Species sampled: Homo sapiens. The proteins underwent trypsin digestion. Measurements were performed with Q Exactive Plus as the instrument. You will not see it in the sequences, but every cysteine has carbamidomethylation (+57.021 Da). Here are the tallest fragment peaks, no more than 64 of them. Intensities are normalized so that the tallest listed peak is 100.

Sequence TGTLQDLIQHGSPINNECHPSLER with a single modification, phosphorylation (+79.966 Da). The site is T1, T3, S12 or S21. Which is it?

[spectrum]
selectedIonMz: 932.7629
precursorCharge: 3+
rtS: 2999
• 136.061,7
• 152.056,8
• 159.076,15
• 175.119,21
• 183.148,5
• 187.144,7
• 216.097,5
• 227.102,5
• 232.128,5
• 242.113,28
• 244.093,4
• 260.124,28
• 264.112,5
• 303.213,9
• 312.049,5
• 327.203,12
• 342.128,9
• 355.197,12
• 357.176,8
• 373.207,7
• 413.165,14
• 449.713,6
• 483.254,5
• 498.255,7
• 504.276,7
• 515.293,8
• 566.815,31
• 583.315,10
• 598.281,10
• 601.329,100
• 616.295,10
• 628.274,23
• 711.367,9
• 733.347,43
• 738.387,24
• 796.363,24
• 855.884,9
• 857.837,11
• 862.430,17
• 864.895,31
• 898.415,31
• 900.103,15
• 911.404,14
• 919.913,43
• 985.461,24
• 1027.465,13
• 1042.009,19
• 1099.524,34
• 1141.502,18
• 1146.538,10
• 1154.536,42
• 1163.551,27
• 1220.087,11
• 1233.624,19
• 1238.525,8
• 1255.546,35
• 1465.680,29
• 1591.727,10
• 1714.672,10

Position of the modification: S12. Written out: TGTLQDLIQHGS(+79.97)PINNECHPSLER. Placement on S12 fits b3 at 260.124, b4 at 373.207 and b6 at 616.295; placement on T3 does not. y5 at 601.329, y12++ at 733.347 and y10 at 1255.546 will fit S12 but will not fit S21. The fragment evidence, b2 at 159.076, b3 at 260.124 and b6 at 616.295, agrees with S12 but not with T1.

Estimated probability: 99%
Labelled peaks:
ion	m/z
y5	601.329
y12++	733.347
y10	1255.546
y19-H3PO4++	1099.524
y7	898.415
y15-H3PO4++	864.895
y12	1465.680
b3-H2O	242.113
b3	260.124
y20-H3PO4++	1163.551
y6	738.387
y17-H3PO4++	985.461
y14-H3PO4++	796.363
y10++	628.274
y1	175.119
b12-H3PO4	1233.624
y18-H3PO4++	1042.009
y9	1141.502
prec-H3PO4+++	900.103
b2	159.076
y8	1027.465
b4-H2O	355.197
y21-H3PO4++	1220.087
y14-H3PO4	1591.727
b6	616.295
b6-H2O	598.281
y5-H2O	583.315
b7-H2O	711.367
y10-NH3	1238.525
internal LQD	357.176
b4	373.207
y4	504.276
y7++	449.713
internal QD-CO	216.097
a3	232.128
b5-H2O	483.254
internal QD	244.093